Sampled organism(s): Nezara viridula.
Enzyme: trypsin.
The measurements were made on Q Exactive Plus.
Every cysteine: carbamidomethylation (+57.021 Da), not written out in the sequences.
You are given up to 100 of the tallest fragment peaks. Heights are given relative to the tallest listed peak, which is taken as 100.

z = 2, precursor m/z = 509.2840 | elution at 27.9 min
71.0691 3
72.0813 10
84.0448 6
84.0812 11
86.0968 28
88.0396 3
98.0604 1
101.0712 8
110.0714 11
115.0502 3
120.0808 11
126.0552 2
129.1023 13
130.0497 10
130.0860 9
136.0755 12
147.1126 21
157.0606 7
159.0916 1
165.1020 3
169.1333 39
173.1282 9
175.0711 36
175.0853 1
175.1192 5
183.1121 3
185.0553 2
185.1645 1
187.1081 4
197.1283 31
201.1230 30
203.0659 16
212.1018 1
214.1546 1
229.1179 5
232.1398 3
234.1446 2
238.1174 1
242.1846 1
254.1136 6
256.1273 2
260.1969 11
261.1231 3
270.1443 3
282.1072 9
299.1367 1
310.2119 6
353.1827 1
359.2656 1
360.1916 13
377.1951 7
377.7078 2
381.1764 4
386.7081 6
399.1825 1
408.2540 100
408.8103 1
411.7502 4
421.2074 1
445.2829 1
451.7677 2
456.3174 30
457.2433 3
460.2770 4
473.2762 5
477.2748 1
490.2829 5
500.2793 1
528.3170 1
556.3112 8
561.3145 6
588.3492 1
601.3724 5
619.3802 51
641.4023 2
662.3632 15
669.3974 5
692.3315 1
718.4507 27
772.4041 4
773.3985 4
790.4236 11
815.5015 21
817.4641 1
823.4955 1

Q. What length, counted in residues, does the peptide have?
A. It contains 9 residues.

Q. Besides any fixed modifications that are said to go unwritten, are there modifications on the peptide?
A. No, nothing to report.

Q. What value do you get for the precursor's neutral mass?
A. 1016.553 Da, obtained as 2 × (m/z − 1.00728).

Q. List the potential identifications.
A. DSPVYPVIK 99%

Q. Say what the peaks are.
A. 147.1126 = y1 +K, 260.1969 = y2 +I, 359.2656 = y3 +V, 456.3174 = y4 +P, 619.3802 = y5 +Y, 718.4507 = y6 +V, 815.5015 = y7 +P, 408.2540 = y7²⁺, 451.7677 = y8²⁺ +S, 203.0659 = b2 +DS, 399.1825 = b4 +PV, 129.1023 = y1-H2O, 130.0860 = y1-NH3, 242.1846 = y2-H2O, 185.0553 = b2-H2O, 282.1072 = b3-H2O, 381.1764 = b4-H2O, 88.0396 = a1, 175.0711 = a2, 500.2793 = precursor-H2O²⁺, 169.1333 = int PV-CO, 197.1283 = int PV, 261.1231 = int YP, 310.2119 = int PVI, 360.1916 = int PVY, 457.2433 = int PVYP, 473.2762 = int YPVI, 556.3112 = int PVYPV, 669.3974 = int PVYPVI, 72.0813 = immonium V, 84.0812 = immonium K-NH3, 86.0968 = immonium L/I, 136.0755 = immonium Y

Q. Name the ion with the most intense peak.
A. The ion observed at m/z 408.2540 is y7²⁺. It represents the last 7 residues (PVYPVIK), charge 2+.

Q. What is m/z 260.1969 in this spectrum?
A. The signal at m/z 260.1969 is annotated y2: the last 2 residues (IK), charge 1+.

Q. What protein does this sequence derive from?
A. Phenylalanine--tRNA ligase beta subunit (NEZAVI_LOCUS14094, A0A9P0HQ38), residues 218 to 226.